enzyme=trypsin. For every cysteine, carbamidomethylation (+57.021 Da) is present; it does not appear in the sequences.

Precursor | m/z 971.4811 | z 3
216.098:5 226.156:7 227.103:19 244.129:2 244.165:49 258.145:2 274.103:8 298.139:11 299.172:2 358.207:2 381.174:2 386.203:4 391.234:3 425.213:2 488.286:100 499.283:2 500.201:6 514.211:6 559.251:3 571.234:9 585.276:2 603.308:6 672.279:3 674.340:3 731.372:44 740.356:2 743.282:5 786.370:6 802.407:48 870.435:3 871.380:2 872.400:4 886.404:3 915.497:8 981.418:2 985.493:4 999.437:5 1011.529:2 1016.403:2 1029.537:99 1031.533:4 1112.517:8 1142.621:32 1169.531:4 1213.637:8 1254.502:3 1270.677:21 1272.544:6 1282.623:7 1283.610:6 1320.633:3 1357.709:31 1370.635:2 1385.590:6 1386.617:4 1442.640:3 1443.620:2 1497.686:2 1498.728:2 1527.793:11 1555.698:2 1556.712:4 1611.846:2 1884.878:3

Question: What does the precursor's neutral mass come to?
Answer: From (m/z − 1.00728) × 3 we get 2911.421 Da.

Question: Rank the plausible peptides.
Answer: SGEPEATDNDKQLGISGALGGLAGADPFPK - 99%

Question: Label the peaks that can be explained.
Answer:
488.286	y4
1029.537	y11
244.165	y2
802.407	y8
731.372	y7
1142.621	y12
1357.709	y15
1270.677	y14
227.103	int. EP
298.139	int. PEA
1527.793	y17
571.234	b6
274.103	b3
1213.637	y13
915.497	y9
226.156	y2-18
500.201	b5
1272.544	b12
514.211	int. PEATD
603.308	y5
216.098	int. SGA
1556.712	b15 isotope
391.234	y3
672.279	b7
1442.640	b14
674.340	y6
244.129	int. DK
299.172	int. QLG
1555.698	b15
258.145	int. GIS
1011.529	y11-18

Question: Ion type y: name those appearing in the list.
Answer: y2, y3, y4, y5, y6, y7, y8, y9, y11, y12, y13, y14, y15 and y17.

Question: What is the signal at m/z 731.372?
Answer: m/z 731.372: y7, the last 7 residues (GADPFPK), charge 1+.

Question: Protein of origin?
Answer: Ankyrin repeat protein nuc-2 (SMACR_06722, A0A8S8ZSB0), residues 1022 to 1051.

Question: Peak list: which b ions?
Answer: b3, b5, b6, b7, b12, b14 and b15.